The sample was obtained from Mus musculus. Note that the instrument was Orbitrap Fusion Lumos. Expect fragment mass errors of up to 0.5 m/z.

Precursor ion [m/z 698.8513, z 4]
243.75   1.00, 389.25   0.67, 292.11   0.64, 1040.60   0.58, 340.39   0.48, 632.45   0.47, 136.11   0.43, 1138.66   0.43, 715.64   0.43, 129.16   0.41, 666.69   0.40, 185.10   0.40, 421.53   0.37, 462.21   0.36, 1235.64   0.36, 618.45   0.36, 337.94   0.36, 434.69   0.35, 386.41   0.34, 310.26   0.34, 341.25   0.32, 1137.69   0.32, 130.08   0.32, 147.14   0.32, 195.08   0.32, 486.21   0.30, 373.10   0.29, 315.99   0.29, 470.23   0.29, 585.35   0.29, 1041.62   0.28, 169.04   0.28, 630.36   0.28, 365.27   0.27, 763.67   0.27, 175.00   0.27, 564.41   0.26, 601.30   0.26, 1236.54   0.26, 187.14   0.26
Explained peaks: -
First choice: unassigned
Measured neutral mass: 2791.376 Da